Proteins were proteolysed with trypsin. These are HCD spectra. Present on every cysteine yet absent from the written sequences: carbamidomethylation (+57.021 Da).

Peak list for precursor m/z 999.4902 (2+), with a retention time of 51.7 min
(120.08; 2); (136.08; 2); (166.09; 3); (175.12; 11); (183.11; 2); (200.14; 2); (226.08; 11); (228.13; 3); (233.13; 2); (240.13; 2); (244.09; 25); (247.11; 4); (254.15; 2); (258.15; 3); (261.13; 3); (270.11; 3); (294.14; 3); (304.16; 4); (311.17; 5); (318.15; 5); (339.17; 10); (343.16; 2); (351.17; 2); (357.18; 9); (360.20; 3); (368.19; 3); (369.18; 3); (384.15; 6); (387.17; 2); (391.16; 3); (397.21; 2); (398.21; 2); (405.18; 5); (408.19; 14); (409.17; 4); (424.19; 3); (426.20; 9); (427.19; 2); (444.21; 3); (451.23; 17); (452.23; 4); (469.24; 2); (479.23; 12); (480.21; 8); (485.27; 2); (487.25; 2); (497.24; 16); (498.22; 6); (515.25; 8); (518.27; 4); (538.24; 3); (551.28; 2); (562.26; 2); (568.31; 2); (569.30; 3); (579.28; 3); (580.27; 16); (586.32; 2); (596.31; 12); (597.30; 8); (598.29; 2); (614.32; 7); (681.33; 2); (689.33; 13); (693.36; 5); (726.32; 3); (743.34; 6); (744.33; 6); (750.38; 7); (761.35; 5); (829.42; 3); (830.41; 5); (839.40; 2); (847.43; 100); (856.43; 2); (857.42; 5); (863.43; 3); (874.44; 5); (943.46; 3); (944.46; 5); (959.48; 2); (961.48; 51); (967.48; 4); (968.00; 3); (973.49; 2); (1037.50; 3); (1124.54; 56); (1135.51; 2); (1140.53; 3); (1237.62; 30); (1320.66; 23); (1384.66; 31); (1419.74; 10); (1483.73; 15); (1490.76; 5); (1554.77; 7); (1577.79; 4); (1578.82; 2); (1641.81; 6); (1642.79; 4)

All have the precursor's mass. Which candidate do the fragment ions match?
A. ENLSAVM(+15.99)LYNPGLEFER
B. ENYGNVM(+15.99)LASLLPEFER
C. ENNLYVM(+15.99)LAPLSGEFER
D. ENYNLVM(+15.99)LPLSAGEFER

Answer: A

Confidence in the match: 99%
Explained peaks: 175.12 y_1, 304.16 y_2, 451.23 y_3, 580.27 y_4, 693.36 y_5, 750.38 y_6, 847.43 y_7, 961.48 y_8, 1124.54 y_9, 1237.62 y_10, 1384.66 y_11, 1483.73 y_12, 1554.77 y_13, 1641.81 y_14, 244.09 b_2, 357.18 b_3, 444.21 b_4, 515.25 b_5, 614.32 b_6, 761.35 b_7, 874.44 b_8, 1037.50 b_9, 562.26 y_4-H2O, 829.42 y_7-H2O, 830.41 y_7-NH3, 943.46 y_8-H2O, 944.46 y_8-NH3, 1320.66 y_11-CH4SO, 1419.74 y_12-CH4SO, 1490.76 y_13-CH4SO, 1577.79 y_14-CH4SO, 226.08 b_2-H2O, 339.17 b_3-H2O, 426.20 b_4-H2O, 497.24 b_5-H2O, 498.22 b_5-NH3, 596.31 b_6-H2O, 743.34 b_7-H2O, 744.33 b_7-NH3, 856.43 b_8-H2O, 857.42 b_8-NH3, 487.25 a_5, 586.32 a_6, 200.14 internal-NL-CO, 228.13 internal-NL, 233.13 internal-M(+15.99)L-CO, 240.13 internal-SAV-H2O, 247.11 internal-VM(+15.99), 258.15 internal-SAV, 261.13 internal-M(+15.99)L, 318.15 internal-AVM(+15.99), 360.20 internal-VM(+15.99)L, 397.21 internal-PGLE, 405.18 internal-SAVM(+15.99), 424.19 internal-M(+15.99)LY, 538.24 internal-M(+15.99)LYN, 120.08 Imm-F, 136.08 Imm-Y